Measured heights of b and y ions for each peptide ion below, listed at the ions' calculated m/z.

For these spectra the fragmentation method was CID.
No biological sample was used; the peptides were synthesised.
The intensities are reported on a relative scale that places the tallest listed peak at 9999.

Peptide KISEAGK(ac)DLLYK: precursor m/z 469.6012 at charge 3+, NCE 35
[147.113] 1100 y1
[242.186] 600 b2
[265.153] 400 b5 2+
[268.676] 200 y4 2+
[293.663] 400 b6 2+
[310.176] 4499 y2
[326.189] 400 y5 2+
[329.218] 300 b3
[378.716] 5400 b7 2+
[411.242] 2500 y6 2+
[423.260] 3300 y3
[436.230] 1800 b8 2+
[439.753] 5698 y7 2+
[458.261] 2300 b4
[475.271] 200 y8 2+
[492.772] 2099 b9 2+
[529.298] 2300 b5
[536.344] 1800 y4
[539.793] 200 y9 2+
[549.314] 3100 b10 2+
[583.309] 1200 y10 2+
[586.320] 1200 b6
[630.845] 4499 b11 2+
[639.851] 300 y11 2+
[651.371] 9999 y5
[756.425] 400 b7
[821.477] 700 y6
[871.452] 600 b8
[878.498] 600 y7
[984.536] 400 b9
[1097.620] 200 b10

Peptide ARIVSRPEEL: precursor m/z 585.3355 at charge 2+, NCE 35
[228.146] 1739 b2
[342.219] 2174 b6 2+
[390.187] 870 y3
[440.298] 1739 b4
[455.267] 9999 b8 2+
[487.240] 3479 y4
[519.788] 9130 b9 2+
[527.330] 870 b5
[549.817] 870 y9 2+
[643.341] 870 y5
[683.431] 2174 b6
[730.373] 3479 y6
[829.441] 4782 y7
[942.525] 6957 y8

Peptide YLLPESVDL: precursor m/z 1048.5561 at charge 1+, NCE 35
[390.239] 200 b3
[433.229] 100 y4
[616.334] 400 b5
[659.325] 9999 y6
[703.366] 600 b6
[772.409] 2500 y7
[802.435] 3100 b7
[917.461] 2300 b8

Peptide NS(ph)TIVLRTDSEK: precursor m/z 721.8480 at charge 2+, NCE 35
[282.049] 100 b2
[363.187] 1999 y3
[383.096] 200 b3
[424.727] 200 y7 2+
[432.721] 100 b7 2+
[474.261] 300 y8 2+
[478.214] 300 y4
[483.244] 200 b8 2+
[496.180] 400 b4
[530.803] 200 y9 2+
[540.758] 100 b9 2+
[579.262] 1200 y5
[581.327] 4299 y10 2+
[595.249] 400 b5
[648.795] 800 b11 2+
[664.826] 9999 y11 2+
[708.333] 400 b6
[735.363] 800 y6
[848.447] 600 y7
[864.434] 300 b7
[947.516] 1000 y8
[965.482] 300 b8
[1060.600] 400 y9
[1080.509] 900 b9
[1161.647] 300 y10
[1167.541] 100 b10
[1296.583] 300 b11

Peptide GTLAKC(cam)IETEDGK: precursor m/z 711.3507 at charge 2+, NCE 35
[204.134] 1000 y2
[272.160] 600 b3
[319.161] 1600 y3
[343.198] 1200 b4
[437.229] 100 b8 2+
[448.204] 800 y4
[471.293] 300 b5
[476.208] 200 y8 2+
[540.255] 1300 y9 2+
[549.251] 3501 y5
[575.774] 3501 y10 2+
[609.787] 200 b11 2+
[631.323] 900 b6
[632.316] 8700 y11 2+
[638.298] 500 b12 2+
[678.294] 3899 y6
[744.407] 1600 b7
[791.378] 1800 y7
[873.450] 1700 b8
[951.409] 9999 y8
[974.498] 800 b9
[1079.504] 4399 y9
[1103.540] 1000 b10
[1150.541] 2400 y10
[1218.567] 5698 b11
[1263.625] 400 y11
[1275.589] 1200 b12